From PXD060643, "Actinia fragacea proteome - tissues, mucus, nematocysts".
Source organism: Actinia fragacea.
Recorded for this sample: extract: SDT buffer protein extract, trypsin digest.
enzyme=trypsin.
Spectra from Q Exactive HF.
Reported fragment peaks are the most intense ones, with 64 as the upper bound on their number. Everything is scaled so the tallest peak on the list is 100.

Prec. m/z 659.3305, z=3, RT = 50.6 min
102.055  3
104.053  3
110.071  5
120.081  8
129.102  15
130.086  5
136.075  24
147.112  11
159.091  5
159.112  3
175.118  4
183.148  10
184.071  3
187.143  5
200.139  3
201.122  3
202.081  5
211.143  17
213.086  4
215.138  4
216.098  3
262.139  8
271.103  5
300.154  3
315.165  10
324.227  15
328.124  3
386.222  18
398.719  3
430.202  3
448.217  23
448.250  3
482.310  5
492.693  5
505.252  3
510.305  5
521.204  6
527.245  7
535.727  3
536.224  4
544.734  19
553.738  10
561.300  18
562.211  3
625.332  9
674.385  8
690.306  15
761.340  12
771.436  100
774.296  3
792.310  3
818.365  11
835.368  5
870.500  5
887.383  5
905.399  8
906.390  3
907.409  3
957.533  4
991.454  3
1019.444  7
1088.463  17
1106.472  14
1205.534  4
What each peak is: {"imm. F": 120.08, "y(1)-H2O": 129.10, "y(1)-NH3": 130.09, "y(1)": 147.11, "imm. W": 159.09, "internal PL-CO": 183.15, "internal SN-H2O": 184.07, "b(2)": 200.14, "internal SN": 202.08, "internal PL": 211.14, "y(3)-NH3(2+)": 216.10, "y(2)": 262.14, "b(3)": 315.17, "internal PLL": 324.23, "y(6)(2+)": 386.22, "y(3)-H2O": 430.20, "y(3)": 448.22, "internal PLLW": 510.31, "b(11)-H2O(2+)": 544.73, "b(11)(2+)": 553.74, "y(4)": 561.30, "internal PLLWD": 625.33, "y(5)": 674.39, "b(6)": 690.31, "b(7)": 761.34, "y(6)": 771.44, "b(8)": 818.37, "y(7)": 870.50, "b(9)-H2O": 887.38, "b(9)": 905.40, "y(8)": 957.53, "b(10)": 1019.44, "b(11)-H2O": 1088.46, "b(11)": 1106.47, "b(12)": 1205.53}
Sequence: KADP(+15.99)DFAGSNSVPLLWDK
Match probability: 0.50
Measured neutral mass: 1974.970 Da